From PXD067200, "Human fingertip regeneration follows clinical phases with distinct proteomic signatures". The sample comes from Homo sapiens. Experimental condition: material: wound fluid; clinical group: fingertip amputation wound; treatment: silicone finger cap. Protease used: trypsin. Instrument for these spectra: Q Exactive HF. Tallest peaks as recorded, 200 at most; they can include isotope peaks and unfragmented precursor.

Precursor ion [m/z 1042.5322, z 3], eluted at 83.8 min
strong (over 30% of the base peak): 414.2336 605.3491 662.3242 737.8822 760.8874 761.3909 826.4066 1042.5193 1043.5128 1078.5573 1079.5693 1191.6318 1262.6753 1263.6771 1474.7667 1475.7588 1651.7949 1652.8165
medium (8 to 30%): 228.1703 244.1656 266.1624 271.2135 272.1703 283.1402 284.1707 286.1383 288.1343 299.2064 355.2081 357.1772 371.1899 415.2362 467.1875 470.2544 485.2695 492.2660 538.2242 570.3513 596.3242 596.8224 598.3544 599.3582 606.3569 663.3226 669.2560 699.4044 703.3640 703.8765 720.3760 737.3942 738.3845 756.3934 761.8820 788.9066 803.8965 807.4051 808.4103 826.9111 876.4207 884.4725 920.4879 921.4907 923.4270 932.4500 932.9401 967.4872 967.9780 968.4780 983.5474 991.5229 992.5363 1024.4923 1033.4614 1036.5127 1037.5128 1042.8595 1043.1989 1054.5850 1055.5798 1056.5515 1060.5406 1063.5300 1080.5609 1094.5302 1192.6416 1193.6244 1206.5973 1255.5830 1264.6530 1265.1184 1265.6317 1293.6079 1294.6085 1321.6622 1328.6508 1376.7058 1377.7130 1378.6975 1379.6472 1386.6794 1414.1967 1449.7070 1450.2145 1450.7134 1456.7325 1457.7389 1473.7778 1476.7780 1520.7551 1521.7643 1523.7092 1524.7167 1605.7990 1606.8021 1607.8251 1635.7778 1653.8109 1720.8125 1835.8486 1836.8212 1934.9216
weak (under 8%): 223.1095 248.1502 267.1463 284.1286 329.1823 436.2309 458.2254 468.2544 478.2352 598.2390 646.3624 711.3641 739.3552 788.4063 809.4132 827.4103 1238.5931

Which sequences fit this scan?
1. KVADALTNAVAHVDDMPN(deam)ALSALSDLHAHK (confidence 0.98)

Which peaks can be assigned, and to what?
284.1707 y2 +HK | 355.2081 y3 +A | 492.2660 y4 +H | 605.3491 y5 +L | 720.3760 y6 +D | 807.4051 y7 +S | 920.4879 y8 +L | 991.5229 y9 +A | 1078.5573 y10 +S | 1262.6753 y12 +AL | 1377.7130 y13 +N(deam) | 1474.7667 y14 +P | 737.8822 y14^2+ | 1605.7990 y15 +M | 1720.8125 y16 +D | 1835.8486 y17 +D | 1414.1967 y27^2+ | 1449.7070 y28^2+ +A | 228.1703 b2 +KV | 299.2064 b3 +A | 414.2336 b4 +D | 485.2695 b5 +A | 598.3544 b6 +L | 699.4044 b7 +T | 884.4725 b9 +NA | 983.5474 b10 +V | 1054.5850 b11 +A | 1191.6318 b12 +H | 596.3242 b12^2+ | 703.3640 b14^2+ +VD | 1520.7551 b15 +D | 760.8874 b15^2+ | 1651.7949 b16 +M | 826.4066 b16^2+ | 932.4500 b18^2+ +PN(deam) | 1934.9216 b19 +A | 967.9780 b19^2+ | 1024.4923 b20^2+ +L | 266.1624 y2-18 | 267.1463 y2-17 | 1060.5406 y10-18 | 1456.7325 y14-18 | 1255.5830 y24-18^2+ | 923.4270 b18-18^2+ | 1094.5302 b22-18^2+ | 271.2135 a3 | 1042.5193 parent^3+ | 286.1383 internal VAD | 329.1823 internal LTN | 357.1772 internal VADA | 371.1899 internal ADAL | 467.1875 internal HVDD | 415.2362 b4 13C | 596.8224 b12^2+ 13C | 599.3582 b6 13C | 606.3569 y5 13C | 738.3845 y14^2+ 13C | 761.3909 b15^2+ 13C | 808.4103 y7 13C | 809.4132 y7 13C2 | 826.9111 b16^2+ 13C | 827.4103 b16^2+ 13C2 | 921.4907 y8 13C | 968.4780 b19^2+ 13C | 1042.8595 parent^3+ 13C | 1043.1989 parent^3+ 13C2 | 1055.5798 b11 13C | 1079.5693 y10 13C | 1192.6416 b12 13C | 1263.6771 y12 13C | 1450.2145 y28^2+ 13C | 1450.7134 y28^2+ 13C2 | 1457.7389 y14-18 13C | 1475.7588 y14 13C | 1521.7643 b15 13C | 1606.8021 y15 13C